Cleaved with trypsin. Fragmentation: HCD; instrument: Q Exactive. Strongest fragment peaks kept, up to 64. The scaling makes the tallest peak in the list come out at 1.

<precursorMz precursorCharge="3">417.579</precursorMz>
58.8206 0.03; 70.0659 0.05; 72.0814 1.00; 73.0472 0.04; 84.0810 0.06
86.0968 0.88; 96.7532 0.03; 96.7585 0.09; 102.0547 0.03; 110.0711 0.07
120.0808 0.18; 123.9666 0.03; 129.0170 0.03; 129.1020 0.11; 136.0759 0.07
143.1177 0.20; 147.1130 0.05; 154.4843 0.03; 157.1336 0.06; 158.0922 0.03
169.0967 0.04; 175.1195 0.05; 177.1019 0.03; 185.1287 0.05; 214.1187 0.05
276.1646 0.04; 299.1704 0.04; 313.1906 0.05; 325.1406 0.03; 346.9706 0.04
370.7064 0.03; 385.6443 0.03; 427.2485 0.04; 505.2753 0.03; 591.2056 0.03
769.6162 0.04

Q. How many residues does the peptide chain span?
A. Peptide length = 11 residues.

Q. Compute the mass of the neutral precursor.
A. Neutral mass = 3 × (m/z − 1.00728) = 1249.715 Da.

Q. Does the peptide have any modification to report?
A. No.

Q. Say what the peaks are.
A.
ion	m/z
y1 +R	175.1195
y2 +T	276.1646
y5++ +HVI	313.1906
y6++ +D	370.7064
y7++ +I	427.2485
b2 +VN	214.1187
y1-NH3	158.0922
int AL-CO	157.1336
int AL	185.1287
int NAL	299.1704
Imm-V	72.0814
Imm-L/I	86.0968
Imm-H	110.0711

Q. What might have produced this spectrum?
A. VNALIDHVITR
Probability correct: 0.99

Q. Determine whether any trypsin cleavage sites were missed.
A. No, none.

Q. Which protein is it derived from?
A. FAD/NAD(P)-binding domain-containing protein (TRIADDRAFT_31061, B3S8E7, Trichoplax adhaerens), residues 413 to 423.

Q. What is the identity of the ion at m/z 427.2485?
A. m/z 427.2485 represents y7++, namely the last 7 residues (IDHVITR), charge 2+.